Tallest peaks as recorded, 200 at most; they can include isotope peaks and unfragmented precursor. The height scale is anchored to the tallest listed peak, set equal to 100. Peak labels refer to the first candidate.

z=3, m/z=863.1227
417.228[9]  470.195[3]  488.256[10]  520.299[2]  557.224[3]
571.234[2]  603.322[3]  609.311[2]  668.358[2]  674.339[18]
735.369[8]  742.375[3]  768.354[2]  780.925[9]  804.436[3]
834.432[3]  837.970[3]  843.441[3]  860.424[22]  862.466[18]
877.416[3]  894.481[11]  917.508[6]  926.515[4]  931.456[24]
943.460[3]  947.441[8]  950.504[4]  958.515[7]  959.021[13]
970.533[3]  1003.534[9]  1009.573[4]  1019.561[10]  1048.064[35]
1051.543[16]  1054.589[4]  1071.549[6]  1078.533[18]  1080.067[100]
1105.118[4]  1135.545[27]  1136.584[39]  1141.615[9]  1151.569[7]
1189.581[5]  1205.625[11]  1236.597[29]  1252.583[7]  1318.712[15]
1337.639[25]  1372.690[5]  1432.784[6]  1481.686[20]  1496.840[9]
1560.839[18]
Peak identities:
1205.63: y10
603.32: y10++
1318.71: y11 +I
1560.84: y13 +EL
780.93: y13++
894.48: y15++ +NI
958.52: y16++ +Q
1051.54: y17++ +W
1080.07: y18++ +G
1054.59: y9-CH4SO
1496.84: y13-CH4SO
926.52: y16-CH4SO++
1019.56: y17-CH4SO++
1048.06: y18-CH4SO++
1071.55: y18-NH3++
959.02: y16++ isotope
Shortlist:
#1 TDVIGWQNIELISDRPLETM(ox)LK (high)
PTMs: oxidation on M20; Elemental formula: C114H187N29O37S; Mass error: +3.8 ppm; Matched intensity: 41%; Backbone bonds with an ion: 7 of 21; Stretches of unproven order: T1-I4, N8-I9, E10-L11, S13-K22

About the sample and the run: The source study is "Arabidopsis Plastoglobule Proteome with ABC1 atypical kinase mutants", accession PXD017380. Sample: Arabidopsis thaliana. Conditions of this sample: strain: Col-0; time: 2.5 weeks growth; medium: soil, 16 hour photoperiod. Digestion: trypsin. The peptides were measured on Q Exactive.